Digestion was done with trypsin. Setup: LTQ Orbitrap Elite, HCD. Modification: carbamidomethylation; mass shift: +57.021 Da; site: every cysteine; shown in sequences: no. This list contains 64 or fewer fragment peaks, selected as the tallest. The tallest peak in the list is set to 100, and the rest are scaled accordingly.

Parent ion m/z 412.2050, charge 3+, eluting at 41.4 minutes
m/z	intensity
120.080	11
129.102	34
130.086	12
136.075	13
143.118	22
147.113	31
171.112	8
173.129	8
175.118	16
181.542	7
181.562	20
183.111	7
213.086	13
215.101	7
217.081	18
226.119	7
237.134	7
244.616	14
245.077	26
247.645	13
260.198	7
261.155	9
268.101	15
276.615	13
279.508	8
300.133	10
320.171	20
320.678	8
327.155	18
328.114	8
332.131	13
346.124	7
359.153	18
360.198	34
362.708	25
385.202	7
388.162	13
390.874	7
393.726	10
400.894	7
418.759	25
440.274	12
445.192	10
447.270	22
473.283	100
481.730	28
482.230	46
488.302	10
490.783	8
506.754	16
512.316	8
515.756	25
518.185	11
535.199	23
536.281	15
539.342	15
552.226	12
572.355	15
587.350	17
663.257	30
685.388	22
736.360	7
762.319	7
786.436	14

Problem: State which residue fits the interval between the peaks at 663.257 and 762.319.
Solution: The separation is 99.062, consistent with valine (V) at residue mass 99.068.

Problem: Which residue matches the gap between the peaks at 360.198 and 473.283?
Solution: Here the gap is 113.085, a match for leucine or isoleucine (L/I) with its residue mass of 113.084.

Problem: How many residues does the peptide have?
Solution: Residues: 10.

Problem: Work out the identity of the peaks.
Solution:
175.118: y1 +R
360.198: y3 +NA
473.283: y4 +I
572.355: y5 +V
388.162: b3 +HSY
535.199: b4 +M[+15.9949]
268.101: b4 2+
663.257: b5 +Q
332.131: b5 2+
762.319: b6 +V
390.874: prec-CH4SO 3+
136.075: imm(Y)

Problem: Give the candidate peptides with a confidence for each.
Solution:
1. HSYM[+15.9949]QVINAR - 0.99

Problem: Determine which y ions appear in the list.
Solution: y1, y3, y4 and y5.

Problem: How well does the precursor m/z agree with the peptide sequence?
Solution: The theoretical m/z is 412.2048, which gives an error of +0.6 ppm.

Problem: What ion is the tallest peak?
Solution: Ion: y4. m/z: 473.283. Corresponds to the last 4 residues (INAR), charge 1+.